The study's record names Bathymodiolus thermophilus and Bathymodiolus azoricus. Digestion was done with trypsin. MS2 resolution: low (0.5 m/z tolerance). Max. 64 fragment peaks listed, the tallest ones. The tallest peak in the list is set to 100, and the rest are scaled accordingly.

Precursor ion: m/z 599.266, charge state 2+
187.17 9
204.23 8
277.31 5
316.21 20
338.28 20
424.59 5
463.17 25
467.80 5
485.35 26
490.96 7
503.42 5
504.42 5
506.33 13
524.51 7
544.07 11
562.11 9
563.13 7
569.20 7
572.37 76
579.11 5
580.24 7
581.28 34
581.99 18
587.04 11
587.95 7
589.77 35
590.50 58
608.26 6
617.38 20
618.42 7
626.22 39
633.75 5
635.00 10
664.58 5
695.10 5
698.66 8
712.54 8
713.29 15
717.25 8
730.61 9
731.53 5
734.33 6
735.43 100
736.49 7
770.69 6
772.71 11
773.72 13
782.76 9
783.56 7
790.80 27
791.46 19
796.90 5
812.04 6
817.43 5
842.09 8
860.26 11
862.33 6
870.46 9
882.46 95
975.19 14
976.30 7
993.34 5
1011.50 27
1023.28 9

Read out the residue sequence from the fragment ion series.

The precursor appears at m/z 599.266 with charge 2+; its neutral mass is 1196.517 Da.

The y series goes from the C-terminus, and its starting value is water plus a proton (19.018):
y2 338.28: +319.26 = a gap (could be R + Y, in either order)
y3 485.35: +147.07 = F
y4 572.37: +87.02 = S
y5 735.43: +163.06 = Y
y6 882.46: +147.03 = F
y7 1011.50: +129.04 = E
Delta (MH+ - last y): 186.02 = a gap (could be W, or A + D, or E + G, or S + V, in either order)

b series from the N-terminal end, starting value H+ (1.007):
b? 187.17: +186.16 = a gap (could be W, or A + D, or E + G, or S + V, in either order)
b? 316.21: +129.04 = E
b? 463.17: +146.96 = F
b? 626.22: +163.05 = Y
b? 713.29: +87.07 = S
b? 860.26: +146.97 = F
b? 1023.28: +163.02 = Y
The whole peptide (MH+ - H2O) lies 156.23 above the last b ion, matching R

Partial sequence: [186.16 Da]EFYSFYR.

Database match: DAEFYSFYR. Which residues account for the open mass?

186.16 Da is DA, whose residues add up to 186.064.
Calculated mass 1196.514 Da; observed 1196.517 Da.

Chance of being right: 99%
Labelled peaks: y2 +YR = 338.28 | y3 +F = 485.35 | y4 +S = 572.37 | y5 +Y = 735.43 | y6 +F = 882.46 | y7 +E = 1011.50 | y7++ = 506.33 | b2 +DA = 187.17 | b3 +E = 316.21 | b4 +F = 463.17 | b5 +Y = 626.22 | b6 +S = 713.29 | b7 +F = 860.26 | b8 +Y = 1023.28 | b5-H2O = 608.26 | parent-H2O++ = 590.50 | y5 M+1 = 736.49